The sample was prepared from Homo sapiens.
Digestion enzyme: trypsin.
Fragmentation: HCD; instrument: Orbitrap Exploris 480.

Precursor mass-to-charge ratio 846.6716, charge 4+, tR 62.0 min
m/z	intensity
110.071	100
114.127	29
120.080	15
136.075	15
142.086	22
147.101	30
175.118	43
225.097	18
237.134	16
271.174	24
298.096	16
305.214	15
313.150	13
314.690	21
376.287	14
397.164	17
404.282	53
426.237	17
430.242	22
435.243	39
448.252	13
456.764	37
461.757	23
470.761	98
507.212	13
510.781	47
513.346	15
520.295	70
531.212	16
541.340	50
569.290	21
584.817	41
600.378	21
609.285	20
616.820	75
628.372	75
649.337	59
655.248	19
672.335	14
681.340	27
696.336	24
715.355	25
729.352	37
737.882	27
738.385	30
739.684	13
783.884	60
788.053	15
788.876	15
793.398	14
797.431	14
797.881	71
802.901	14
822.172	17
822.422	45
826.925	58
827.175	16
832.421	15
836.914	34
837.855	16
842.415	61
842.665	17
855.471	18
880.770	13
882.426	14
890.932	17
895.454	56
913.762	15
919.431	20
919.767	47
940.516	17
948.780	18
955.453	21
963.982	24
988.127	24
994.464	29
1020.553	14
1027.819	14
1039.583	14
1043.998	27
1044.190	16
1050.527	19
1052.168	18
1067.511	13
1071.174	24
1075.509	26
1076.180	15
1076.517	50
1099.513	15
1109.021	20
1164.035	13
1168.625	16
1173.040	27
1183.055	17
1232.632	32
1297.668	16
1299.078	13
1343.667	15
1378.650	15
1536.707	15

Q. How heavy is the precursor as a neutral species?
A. 3382.657 Da, found by subtracting 1.00728 from the m/z and multiplying the difference by 4.

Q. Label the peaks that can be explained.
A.
175.12 y1 +R
1020.55 y5
510.78 y5 2+
1232.63 y7 +PD
616.82 y7 2+
681.34 y8 2+ +E
737.88 y9 2+ +L
895.45 y12 2+ +VSE
963.98 y13 2+ +H
1044.00 y14 2+ +C[Carbamidomethyl]
696.34 y14 3+
1173.04 y16 2+ +EE
1378.65 y21 2+
919.43 y21 3+
404.28 b1 +[TMTpro]-V
541.34 b2 +H
271.17 b2 2+
628.37 b3 +S
314.69 b3 2+
435.24 b6 2+ +PSG
940.52 b7 +A
470.76 b7 2+
1039.58 b8 +V
520.30 b8 2+
1168.63 b9 +E
584.82 b9 2+
1297.67 b10 +E
649.34 b10 2+
729.35 b11 2+ +C[Carbamidomethyl]
797.88 b12 2+ +H
890.93 b14 2+ +VS
955.45 b15 2+ +E
1076.52 b17 2+ +LE
1343.67 y8-H2O
672.34 y8-H2O 2+
793.40 y10-H2O 2+
836.91 y11-H2O 2+
1099.51 y15-H2O 2+
1164.04 y16-H2O 2+
426.24 b6-H2O 2+
461.76 b7-H2O 2+
788.88 b12-H2O 2+
1067.51 b17-H2O 2+
376.29 a1
513.35 a2
600.38 a3
822.17 precursor-H3PO4 4+
842.42 precursor-NH3 4+
225.10 internal HS
237.13 internal HV
298.10 internal C[Carbamidomethyl]H
313.15 internal PSGA
397.16 internal C[Carbamidomethyl]HV
110.07 immonium H
136.08 immonium Y
305.21 intact tag
738.39 y9 2+ isotope
822.42 precursor-H3PO4 4+ isotope
842.67 precursor-NH3 4+ isotope
919.77 y21 3+ isotope

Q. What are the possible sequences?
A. [TMTpro]-VHSPSGAVEEC[Carbamidomethyl]HVSELEPDK[TMTpro]Y[Phospho]AVR
Estimated confidence: very high, 99%

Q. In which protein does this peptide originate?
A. Filamin-B (FLNB, O75369), residues 2323 to 2346.

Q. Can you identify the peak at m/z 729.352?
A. The ion at m/z 729.352 is b11 2+, corresponding to the first 11 residues (VHSPSGAVEEC), charge 2+.